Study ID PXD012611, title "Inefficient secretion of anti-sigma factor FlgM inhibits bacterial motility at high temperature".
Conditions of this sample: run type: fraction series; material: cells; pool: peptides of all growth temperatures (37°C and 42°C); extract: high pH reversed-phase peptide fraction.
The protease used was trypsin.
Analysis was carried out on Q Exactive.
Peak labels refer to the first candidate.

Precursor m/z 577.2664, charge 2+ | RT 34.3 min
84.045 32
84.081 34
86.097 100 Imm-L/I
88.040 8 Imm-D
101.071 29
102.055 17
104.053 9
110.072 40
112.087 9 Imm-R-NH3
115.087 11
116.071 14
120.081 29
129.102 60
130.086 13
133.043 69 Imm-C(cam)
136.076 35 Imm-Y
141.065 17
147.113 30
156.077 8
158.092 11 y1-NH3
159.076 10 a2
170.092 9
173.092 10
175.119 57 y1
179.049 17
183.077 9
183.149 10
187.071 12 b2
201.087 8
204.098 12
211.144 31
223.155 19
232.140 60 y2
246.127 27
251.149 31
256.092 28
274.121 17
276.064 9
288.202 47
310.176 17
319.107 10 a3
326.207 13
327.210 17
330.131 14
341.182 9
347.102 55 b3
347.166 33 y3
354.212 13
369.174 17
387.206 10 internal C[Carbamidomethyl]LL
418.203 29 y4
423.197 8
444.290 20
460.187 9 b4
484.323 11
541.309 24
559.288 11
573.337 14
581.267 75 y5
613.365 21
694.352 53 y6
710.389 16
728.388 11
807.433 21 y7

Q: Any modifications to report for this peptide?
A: Yes. Present: carbamidomethylation on C3 and deamidation on N8.

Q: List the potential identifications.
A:
1. ADC[Carbamidomethyl]LLYAN[Deamidated]GR: 0.99

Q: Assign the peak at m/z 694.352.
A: m/z 694.352 represents y6, namely the last 6 residues (LYANGR), charge 1+.